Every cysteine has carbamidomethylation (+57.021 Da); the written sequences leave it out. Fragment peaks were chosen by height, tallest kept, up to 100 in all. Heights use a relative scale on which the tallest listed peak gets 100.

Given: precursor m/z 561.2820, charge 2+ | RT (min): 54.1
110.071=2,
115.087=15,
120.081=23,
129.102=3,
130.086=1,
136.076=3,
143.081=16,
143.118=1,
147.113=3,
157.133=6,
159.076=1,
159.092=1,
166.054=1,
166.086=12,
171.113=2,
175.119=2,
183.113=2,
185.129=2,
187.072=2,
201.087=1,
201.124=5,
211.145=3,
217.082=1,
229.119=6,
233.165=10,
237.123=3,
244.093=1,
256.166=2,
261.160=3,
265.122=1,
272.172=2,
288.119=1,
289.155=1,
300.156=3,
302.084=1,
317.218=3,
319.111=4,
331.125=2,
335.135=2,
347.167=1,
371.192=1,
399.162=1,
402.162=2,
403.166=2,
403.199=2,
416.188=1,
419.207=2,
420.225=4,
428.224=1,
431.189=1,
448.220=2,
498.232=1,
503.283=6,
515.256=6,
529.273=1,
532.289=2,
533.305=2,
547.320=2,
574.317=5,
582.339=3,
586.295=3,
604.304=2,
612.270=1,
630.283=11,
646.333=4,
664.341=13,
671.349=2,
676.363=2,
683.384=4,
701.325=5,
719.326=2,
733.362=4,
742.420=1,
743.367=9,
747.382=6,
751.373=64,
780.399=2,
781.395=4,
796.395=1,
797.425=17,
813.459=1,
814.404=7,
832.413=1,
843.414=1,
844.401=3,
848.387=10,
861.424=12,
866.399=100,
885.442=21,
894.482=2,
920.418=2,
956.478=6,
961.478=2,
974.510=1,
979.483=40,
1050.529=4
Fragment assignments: a2 = 115.087 | immonium F = 120.081 | b2 = 143.081 | int(AL-CO) = 157.133 | int(DA-CO) = 159.076 | y1 = 166.086 | int(AL) = 185.129 | int(DA) = 187.072 | int(LD-CO) = 201.124 | int(LD) = 229.119 | y2 = 237.123 | b3 = 256.166 | int(ALD) = 300.156 | b4 = 371.192 | int(DSGR) = 416.188 | int(GRVD) = 428.224 | y6-H2O = 646.333 | y6 = 664.341 | b7 = 671.349 | y7-H2O = 733.362 | y7 = 751.373 | y8-H2O = 848.387 | y8 = 866.399 | b9 = 885.442 | b10 = 956.478 | y9-H2O = 961.478 | y9 = 979.483 | y10 = 1050.529
Top candidate: AALDSGRVDAF
Estimated confidence: confident, 99%
Could also be: none
Molecular formula: C48H76N14O17 | Calculated mass: 1120.5513 Da | Intensity explained: 64% | Bonds covered: 8 of 10 | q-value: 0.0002 | Residues whose order the peaks leave open: G6-R7, V8-D9

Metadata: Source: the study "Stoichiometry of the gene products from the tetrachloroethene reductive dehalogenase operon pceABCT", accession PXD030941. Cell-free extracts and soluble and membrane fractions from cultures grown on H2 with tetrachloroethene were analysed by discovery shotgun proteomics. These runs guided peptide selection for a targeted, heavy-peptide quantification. Digested with trypsin. Acquisition instrument: Orbitrap Exploris 480.